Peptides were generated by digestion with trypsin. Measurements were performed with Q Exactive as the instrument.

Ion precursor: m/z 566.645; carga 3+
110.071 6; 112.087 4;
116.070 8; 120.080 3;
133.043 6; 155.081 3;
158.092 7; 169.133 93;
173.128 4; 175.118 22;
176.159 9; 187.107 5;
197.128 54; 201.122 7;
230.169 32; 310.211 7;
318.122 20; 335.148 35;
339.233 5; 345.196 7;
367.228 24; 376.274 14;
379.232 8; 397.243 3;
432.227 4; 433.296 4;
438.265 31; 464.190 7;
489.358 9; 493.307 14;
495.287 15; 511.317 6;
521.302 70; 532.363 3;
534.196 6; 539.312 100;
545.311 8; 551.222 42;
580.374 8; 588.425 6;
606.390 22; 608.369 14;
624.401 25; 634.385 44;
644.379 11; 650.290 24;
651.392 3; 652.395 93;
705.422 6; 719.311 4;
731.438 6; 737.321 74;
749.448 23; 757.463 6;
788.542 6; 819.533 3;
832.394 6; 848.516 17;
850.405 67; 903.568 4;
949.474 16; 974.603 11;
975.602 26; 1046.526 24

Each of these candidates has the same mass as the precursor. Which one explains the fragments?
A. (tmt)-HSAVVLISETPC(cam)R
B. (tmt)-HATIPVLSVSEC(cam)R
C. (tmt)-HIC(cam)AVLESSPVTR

It's B: (tmt)-HATIPVLSVSEC(cam)R.

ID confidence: near certain
Peak identities:
- 539.312: b(3)
- 652.395: b(4)
- 169.133: int(PV-CO)
- 737.321: y(6)
- 521.302: b(3)-H2O
- 850.405: y(7)
- 197.128: int(PV)
- 634.385: b(4)-H2O
- 551.222: y(4)
- 335.148: y(2)
- 230.169: whole tag
- 438.265: b(2)
- 624.401: a(4)
- 367.228: b(1)
- 1046.526: y(9)
- 650.290: y(5)
- 749.448: b(5)
- 175.118: y(1)
- 318.122: y(2)-NH3
- 848.516: b(6)
- 949.474: y(8)
- 464.190: y(3)
- 310.211: int(IPV)
- 158.092: y(1)-NH3
- 201.122: int(LS)
- 534.196: y(4)-NH3
- 731.438: b(5)-H2O
- 110.071: H immonium
- 133.043: C(cam) immonium
- 832.394: y(7)-H2O
- 511.317: a(3)
- 187.107: int(SV)
- 339.233: a(1)
- 112.087: R-NH3 immonium
- 173.128: int(LS-CO)
- 719.311: y(6)-H2O
- 397.243: int(PVLS)